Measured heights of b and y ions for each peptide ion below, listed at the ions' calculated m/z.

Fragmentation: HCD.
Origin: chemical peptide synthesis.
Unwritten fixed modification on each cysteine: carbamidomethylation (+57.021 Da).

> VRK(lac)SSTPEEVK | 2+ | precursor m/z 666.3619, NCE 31
147.113=74.3% (y1)
246.181=74.8% (y2)
256.177=5.8% (b2)
375.224=15.6% (y3)
395.203=0.1% (y7++)
414.732=3.1% (b7++)
456.293=4.7% (b3)
479.254=16.7% (b8++)
504.266=2.5% (y4)
538.777=1.4% (y9++)
543.325=4.3% (b4)
543.775=28.0% (b9++)
593.309=3.5% (b10++)
601.319=23.0% (y5)
616.828=0.5% (y10++)
702.367=1.8% (y6)
731.405=56.3% (b6)
789.399=3.9% (y7)
828.457=1.0% (b7)
876.431=2.4% (y8)
957.500=34.0% (b8)
1076.547=4.0% (y9)
1086.543=100.0% (b9)
1185.611=31.0% (b10)

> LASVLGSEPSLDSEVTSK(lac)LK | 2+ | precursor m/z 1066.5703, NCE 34
147.113=9.8% (y1)
185.128=21.6% (b2)
260.197=7.0% (y2)
272.160=35.2% (b3)
371.229=20.4% (b4)
460.313=10.6% (y3)
484.313=3.9% (b5)
547.345=22.2% (y4)
648.393=33.4% (y5)
688.369=5.4% (y12++)
747.461=18.1% (y6)
876.504=6.3% (y7)
963.536=28.9% (y8)
1078.563=16.9% (y9)
1191.647=6.4% (y10)
1278.679=8.4% (y11)
1375.731=100.0% (y12)
1504.774=9.3% (y13)
1591.806=9.6% (y14)
1648.828=30.3% (y15)
1761.912=10.9% (y16)

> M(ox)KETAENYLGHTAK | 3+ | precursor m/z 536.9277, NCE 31
147.113=27.6% (y1)
218.150=15.6% (y2)
257.143=4.0% (y5++)
289.136=1.9% (b5++)
313.685=7.5% (y6++)
319.198=24.4% (y3)
353.657=3.9% (b6++)
395.216=1.4% (y7++)
405.180=17.4% (b3)
410.679=12.3% (b7++)
456.257=6.6% (y4)
492.211=8.2% (b8++)
506.228=13.7% (b4)
513.278=100.0% (y5)
577.263=17.8% (b10++)
577.265=17.8% (b5)
602.801=0.7% (y11++)
626.362=40.9% (y6)
645.793=1.9% (b11++)
667.323=2.3% (y12++)
696.317=0.7% (b12++)
706.308=16.2% (b6)
731.370=6.3% (y13++)
789.425=19.2% (y7)
820.351=33.1% (b7)
903.468=11.5% (y8)
983.414=5.6% (b8)
1032.511=2.5% (y9)
1096.498=1.7% (b9)
1153.519=0.6% (b10)
1333.638=0.9% (y12)

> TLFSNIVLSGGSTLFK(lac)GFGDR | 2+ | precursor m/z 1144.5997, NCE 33
175.119=25.0% (y1)
215.139=25.2% (b2)
290.146=1.6% (y2)
347.167=9.9% (y3)
362.207=9.7% (b3)
449.239=2.5% (b4)
494.236=2.8% (y4)
551.257=28.8% (y5)
563.282=9.8% (b5)
676.366=20.7% (b6)
751.373=14.0% (y6)
775.435=6.0% (b7)
898.442=19.5% (y7)
1011.526=12.3% (y8)
1112.573=10.1% (y9)
1199.605=12.7% (y10)
1256.627=18.8% (y11)
1313.648=66.5% (y12)
1400.680=100.0% (y13)
1513.765=86.1% (y14)
1612.833=64.6% (y15)
1725.917=6.8% (y16)
1839.960=6.4% (y17)
1926.992=3.9% (y18)

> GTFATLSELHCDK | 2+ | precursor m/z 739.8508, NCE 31
147.113=36.4% (y1)
159.076=10.2% (b2)
262.140=27.1% (y2)
306.145=11.0% (b3)
422.170=37.1% (y3)
501.240=4.4% (y8++)
559.229=100.0% (y4)
672.313=52.9% (y5)
801.356=14.2% (y6)
888.388=52.1% (y7)
1001.472=34.3% (y8)
1057.531=6.1% (b10)

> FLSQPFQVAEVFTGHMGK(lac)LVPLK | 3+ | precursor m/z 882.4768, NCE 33
147.113=16.0% (y1)
260.197=7.9% (y2)
261.160=60.0% (b2)
348.192=12.5% (b3)
357.250=100.0% (y3)
456.318=12.4% (y4)
476.250=4.8% (b4)
547.823=2.4% (y9++)
569.402=3.3% (y5)
576.334=0.9% (y10++)
626.858=2.8% (y11++)
700.392=3.1% (y12++)
749.926=2.4% (y13++)
769.518=1.5% (y6)
814.447=2.2% (y14++)
826.540=11.5% (y7)
849.966=11.8% (y15++)
899.500=8.3% (y16++)
957.580=9.8% (y8)
963.529=5.8% (y17++)
1037.064=4.1% (y18++)
1085.590=21.3% (y19++)
1094.639=7.1% (y9)
1147.578=1.1% (b10)
1151.661=15.9% (y10)
1193.135=1.8% (y21++)
1193.617=2.9% (b21++)
1252.708=15.5% (y11)
1399.777=23.1% (y12)
1498.845=11.4% (y13)
1627.888=9.7% (y14)
1698.925=15.7% (y15)
1797.993=6.5% (y16)
1926.052=1.1% (y17)

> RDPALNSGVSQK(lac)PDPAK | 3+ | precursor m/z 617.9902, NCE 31
147.113=32.7% (y1)
218.150=8.6% (y2)
220.616=1.3% (b4++)
272.135=25.8% (b2)
277.158=9.3% (b5++)
315.203=91.7% (y3)
334.180=1.1% (b6++)
369.188=25.6% (b3)
377.696=3.5% (b7++)
406.206=5.8% (b8++)
428.232=2.5% (y7++)
430.230=11.7% (y4)
440.225=29.2% (b4)
471.748=12.4% (y8++)
499.257=4.6% (b10++)
527.282=100.0% (y5)
553.309=44.2% (b5)
563.286=4.3% (b11++)
650.331=2.6% (y12++)
663.344=8.0% (b12++)
667.352=30.8% (b6)
727.398=49.6% (y6)
754.384=10.7% (b7)
811.406=82.1% (b8)
853.429=0.7% (b16++)
855.457=19.7% (y7)
910.474=19.3% (b9)
942.489=86.9% (y8)
997.506=4.9% (b10)
1041.557=11.5% (y9)
1098.579=8.1% (y10)
1125.565=15.8% (b11)
1185.611=5.2% (y11)
1325.681=1.8% (b12)

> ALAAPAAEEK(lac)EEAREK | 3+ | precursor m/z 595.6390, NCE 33
147.113=2.9% (y1)
185.128=40.6% (b2)
256.166=28.5% (b3)
276.155=1.4% (y2)
327.203=3.2% (b4)
432.257=3.5% (y3)
481.251=1.1% (y7++)
503.294=7.5% (y4)
545.772=1.5% (y8++)
610.294=2.6% (y9++)
632.336=6.8% (y5)
645.812=13.2% (y10++)
681.331=10.4% (y11++)
729.857=100.0% (y12++)
761.379=11.1% (y6)
765.376=16.2% (y13++)
800.894=23.3% (y14++)
857.436=0.4% (y15++)
961.495=12.2% (y7)
1090.537=12.2% (y8)
1219.580=14.9% (y9)
1290.617=15.3% (y10)
1361.654=9.9% (y11)
1458.707=3.5% (y12)

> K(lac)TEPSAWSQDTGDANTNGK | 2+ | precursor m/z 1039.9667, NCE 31
147.113=6.0% (y1)
204.134=11.5% (y2)
302.171=43.9% (b2)
318.177=26.5% (y3)
419.225=32.2% (y4)
431.214=87.4% (b3)
528.266=2.1% (b4)
533.268=26.0% (y5)
604.305=20.9% (y6)
615.298=4.9% (b5)
686.336=36.1% (b6)
697.303=6.8% (y13++)
719.332=9.4% (y7)
776.337=38.8% (y15++)
776.353=38.8% (y8)
824.864=99.3% (y16++)
872.415=22.0% (b7)
877.401=39.5% (y9)
992.428=44.1% (y10)
1087.505=1.5% (b9)
1120.487=29.4% (y11)
1202.532=2.6% (b10)
1207.519=100.0% (y12)
1393.598=39.9% (y13)
1464.635=8.6% (y14)
1546.666=1.7% (b14)
1551.667=12.3% (y15)
1648.720=69.3% (y16)
1660.708=3.4% (b15)
1761.756=3.0% (b16)
1777.762=1.0% (y17)

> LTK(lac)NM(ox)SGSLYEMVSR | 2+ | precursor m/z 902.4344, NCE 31
175.119=100.0% (y1)
215.139=47.9% (b2)
262.151=72.7% (y2)
361.219=33.3% (y3)
415.255=23.4% (b3)
454.213=6.3% (b8++)
492.260=76.9% (y4)
529.298=23.7% (b4)
592.287=11.5% (b10++)
621.302=52.9% (y5)
763.365=13.7% (b6)
784.366=84.3% (y6)
795.369=33.1% (y13++)
897.450=28.5% (y7)
907.419=12.7% (b8)
984.482=93.4% (y8)
1020.503=5.5% (b9)
1041.503=82.3% (y9)
1128.535=88.0% (y10)
1275.571=33.3% (y11)
1389.614=31.9% (y12)